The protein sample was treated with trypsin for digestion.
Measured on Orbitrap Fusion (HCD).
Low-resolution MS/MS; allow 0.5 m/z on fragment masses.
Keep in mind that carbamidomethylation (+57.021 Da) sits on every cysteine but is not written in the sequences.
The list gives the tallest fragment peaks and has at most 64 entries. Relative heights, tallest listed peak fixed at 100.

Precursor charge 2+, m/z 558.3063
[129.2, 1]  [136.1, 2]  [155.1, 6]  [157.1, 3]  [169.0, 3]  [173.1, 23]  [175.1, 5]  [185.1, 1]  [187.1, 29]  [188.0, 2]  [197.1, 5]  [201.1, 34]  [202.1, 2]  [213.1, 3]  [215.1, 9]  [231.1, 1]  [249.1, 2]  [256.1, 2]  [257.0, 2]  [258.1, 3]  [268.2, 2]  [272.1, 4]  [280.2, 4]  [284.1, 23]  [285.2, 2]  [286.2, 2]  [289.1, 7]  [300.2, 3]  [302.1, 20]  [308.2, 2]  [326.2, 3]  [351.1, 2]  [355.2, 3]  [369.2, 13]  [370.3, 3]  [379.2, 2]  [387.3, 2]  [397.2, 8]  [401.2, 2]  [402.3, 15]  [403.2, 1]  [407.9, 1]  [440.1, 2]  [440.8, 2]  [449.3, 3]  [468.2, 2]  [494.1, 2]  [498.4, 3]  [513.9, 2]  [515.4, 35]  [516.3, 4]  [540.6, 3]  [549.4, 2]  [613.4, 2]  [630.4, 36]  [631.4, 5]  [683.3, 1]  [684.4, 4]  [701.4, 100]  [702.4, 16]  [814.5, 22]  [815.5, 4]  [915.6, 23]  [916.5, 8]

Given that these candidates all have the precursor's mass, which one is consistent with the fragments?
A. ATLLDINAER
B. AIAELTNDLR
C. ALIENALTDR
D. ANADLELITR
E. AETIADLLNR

Best fit: E
The number of matched b and y ions is 5 for A, 5 for B, 2 for C, 3 for D and 12 for E.

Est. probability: 0.99
Assignments: 157.1 (y1-H2O), 173.1 (a2), 175.1 (y1), 201.1 (b2), 272.1 (y2-NH3), 284.1 (b3-H2O), 289.1 (y2), 302.1 (b3), 387.3 (a4), 397.2 (b4-H2O), 402.3 (y3), 403.2 (y3 isotope), 468.2 (b5-H2O), 498.4 (y4-NH3), 515.4 (y4), 516.3 (y4 isotope), 613.4 (y5-NH3), 630.4 (y5), 631.4 (y5 isotope), 684.4 (y6-NH3), 701.4 (y6), 702.4 (y6 isotope), 814.5 (y7), 815.5 (y7 isotope), 915.6 (y8), 916.5 (y8 isotope)